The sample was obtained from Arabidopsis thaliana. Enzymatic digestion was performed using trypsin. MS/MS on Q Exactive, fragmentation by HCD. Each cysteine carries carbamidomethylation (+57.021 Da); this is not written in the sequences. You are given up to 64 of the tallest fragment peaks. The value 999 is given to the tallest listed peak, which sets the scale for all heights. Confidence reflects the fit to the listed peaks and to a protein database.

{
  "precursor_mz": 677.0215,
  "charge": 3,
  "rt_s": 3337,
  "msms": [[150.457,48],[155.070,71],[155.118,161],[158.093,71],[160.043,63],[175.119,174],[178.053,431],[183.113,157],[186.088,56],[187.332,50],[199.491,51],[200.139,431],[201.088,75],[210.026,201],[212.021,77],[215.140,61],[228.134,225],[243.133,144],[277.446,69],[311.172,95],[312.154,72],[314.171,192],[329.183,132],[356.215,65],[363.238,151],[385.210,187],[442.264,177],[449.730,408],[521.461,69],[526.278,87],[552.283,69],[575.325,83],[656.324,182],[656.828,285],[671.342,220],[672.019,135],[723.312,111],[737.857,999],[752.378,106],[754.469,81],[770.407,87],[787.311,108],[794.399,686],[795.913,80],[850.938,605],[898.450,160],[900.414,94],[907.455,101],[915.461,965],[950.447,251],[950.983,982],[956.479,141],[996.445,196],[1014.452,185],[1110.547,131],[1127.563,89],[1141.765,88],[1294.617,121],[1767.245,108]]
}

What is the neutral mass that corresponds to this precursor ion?
That works out to 2028.043 Da: (m/z − 1.00728) × 3.

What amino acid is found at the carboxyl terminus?
That is arginine (R).

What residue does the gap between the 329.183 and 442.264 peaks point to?
It works out to 113.081, which fits leucine or isoleucine (L/I) (residue mass 113.084).

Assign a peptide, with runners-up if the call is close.
* KAELLYNAIDESRGFFR | 99%

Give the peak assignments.
158.093: y1-NH3+
175.119: y1+
183.113: b2-NH3+
186.088: internal NA
200.139: b2+
201.088: internal AE
215.140: internal EL-CO
243.133: internal EL
311.172: b3-H2O+
312.154: b3-NH3+
314.171: internal AEL
329.183: b3+
385.210: y6++
442.264: b4+
449.730: y7++
526.278: y4+
656.324: y11++
656.828: y11++ 13C
671.342: p-NH3+++
737.857: y12++
752.378: y6-NH3+
794.399: y13++
850.938: y14++
898.450: y7+
915.461: y15++
950.983: y16++
996.445: y8-NH3+
1294.617: y11-NH3+